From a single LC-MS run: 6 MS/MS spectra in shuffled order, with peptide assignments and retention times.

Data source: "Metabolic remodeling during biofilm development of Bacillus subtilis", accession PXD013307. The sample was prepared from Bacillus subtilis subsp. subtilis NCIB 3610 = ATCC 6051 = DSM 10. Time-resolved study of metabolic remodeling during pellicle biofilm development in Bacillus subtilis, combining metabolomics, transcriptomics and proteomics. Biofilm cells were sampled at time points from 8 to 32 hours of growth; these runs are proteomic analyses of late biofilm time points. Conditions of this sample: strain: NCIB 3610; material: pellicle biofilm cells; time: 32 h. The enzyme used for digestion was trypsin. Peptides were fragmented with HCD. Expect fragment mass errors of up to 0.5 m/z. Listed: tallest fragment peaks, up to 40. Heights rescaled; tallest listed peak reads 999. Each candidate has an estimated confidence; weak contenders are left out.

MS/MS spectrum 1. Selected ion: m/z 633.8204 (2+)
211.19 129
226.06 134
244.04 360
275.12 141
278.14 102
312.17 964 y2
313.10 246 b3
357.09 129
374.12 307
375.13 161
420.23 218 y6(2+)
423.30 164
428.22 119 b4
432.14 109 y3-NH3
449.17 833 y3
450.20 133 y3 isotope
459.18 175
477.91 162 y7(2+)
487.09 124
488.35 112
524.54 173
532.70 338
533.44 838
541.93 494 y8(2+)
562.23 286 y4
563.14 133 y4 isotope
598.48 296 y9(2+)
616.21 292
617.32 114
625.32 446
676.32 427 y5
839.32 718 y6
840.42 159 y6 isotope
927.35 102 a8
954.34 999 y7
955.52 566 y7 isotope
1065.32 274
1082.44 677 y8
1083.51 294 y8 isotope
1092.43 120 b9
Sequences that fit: {"ALQDYNLHHR": "99%"}
Retention time: 19.7 min

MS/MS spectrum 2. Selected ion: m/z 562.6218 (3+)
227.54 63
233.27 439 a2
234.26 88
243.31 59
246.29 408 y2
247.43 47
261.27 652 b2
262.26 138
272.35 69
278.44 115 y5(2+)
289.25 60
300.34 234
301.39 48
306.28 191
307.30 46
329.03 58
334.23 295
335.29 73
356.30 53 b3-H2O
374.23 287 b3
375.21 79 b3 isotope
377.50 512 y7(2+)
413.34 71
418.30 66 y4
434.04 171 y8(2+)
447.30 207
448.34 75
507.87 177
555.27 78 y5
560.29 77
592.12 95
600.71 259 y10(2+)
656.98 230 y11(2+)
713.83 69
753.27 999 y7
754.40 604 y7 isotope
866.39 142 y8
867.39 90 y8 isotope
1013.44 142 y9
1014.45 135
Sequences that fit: {"MEILWFIPTHGDAR": "99%"}
Retention time: 56.5 min

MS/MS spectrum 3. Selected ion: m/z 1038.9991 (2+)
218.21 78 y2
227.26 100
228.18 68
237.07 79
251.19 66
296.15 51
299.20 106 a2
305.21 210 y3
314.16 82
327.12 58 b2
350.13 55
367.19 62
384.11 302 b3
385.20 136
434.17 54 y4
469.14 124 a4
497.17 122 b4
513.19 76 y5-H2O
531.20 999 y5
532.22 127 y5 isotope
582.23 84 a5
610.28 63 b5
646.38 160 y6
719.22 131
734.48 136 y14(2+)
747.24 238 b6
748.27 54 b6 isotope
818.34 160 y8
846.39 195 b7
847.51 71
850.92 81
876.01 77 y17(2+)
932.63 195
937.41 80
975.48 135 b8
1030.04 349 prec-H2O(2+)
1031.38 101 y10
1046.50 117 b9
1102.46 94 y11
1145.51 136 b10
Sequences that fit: {"YYGLLHVEAVNGDDPESAK": "99%"}
Retention time: 38.9 min

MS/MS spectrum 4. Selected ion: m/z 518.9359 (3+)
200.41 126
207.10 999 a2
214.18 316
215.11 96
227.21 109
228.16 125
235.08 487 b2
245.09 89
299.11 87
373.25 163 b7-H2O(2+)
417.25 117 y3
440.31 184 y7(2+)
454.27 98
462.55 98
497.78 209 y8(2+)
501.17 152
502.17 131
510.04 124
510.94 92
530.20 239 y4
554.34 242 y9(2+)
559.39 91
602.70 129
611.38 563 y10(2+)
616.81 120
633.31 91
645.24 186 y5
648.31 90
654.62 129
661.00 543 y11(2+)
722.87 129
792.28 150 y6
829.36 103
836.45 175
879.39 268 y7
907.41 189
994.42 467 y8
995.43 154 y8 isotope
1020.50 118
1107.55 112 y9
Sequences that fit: {"AYVNIDSFDINRK": "99%"}
Retention time: 39.2 min

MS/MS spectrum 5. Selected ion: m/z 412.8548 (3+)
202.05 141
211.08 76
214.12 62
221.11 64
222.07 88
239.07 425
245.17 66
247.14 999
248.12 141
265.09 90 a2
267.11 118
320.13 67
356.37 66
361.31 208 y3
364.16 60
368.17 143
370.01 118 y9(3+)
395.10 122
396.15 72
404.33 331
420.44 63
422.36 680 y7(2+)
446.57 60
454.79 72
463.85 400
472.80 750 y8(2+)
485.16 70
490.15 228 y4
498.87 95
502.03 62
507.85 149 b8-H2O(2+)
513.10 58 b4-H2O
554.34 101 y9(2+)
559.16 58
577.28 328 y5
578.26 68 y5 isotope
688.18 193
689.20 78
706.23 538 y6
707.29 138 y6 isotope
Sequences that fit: {"EYTHESERVS": "99%"}
Retention time: 15.7 min

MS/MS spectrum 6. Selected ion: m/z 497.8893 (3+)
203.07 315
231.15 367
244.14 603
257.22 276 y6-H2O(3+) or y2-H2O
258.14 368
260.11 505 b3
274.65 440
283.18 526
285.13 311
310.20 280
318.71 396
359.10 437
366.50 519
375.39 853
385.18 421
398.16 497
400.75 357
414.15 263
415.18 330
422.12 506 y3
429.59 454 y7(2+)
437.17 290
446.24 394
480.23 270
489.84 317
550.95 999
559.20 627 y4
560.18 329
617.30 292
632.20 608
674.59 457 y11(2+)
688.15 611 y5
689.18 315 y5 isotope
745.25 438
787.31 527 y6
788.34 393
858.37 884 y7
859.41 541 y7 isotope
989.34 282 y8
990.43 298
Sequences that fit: {"SGDDQMAVEHFQK": "99%"}
Retention time: 24.8 min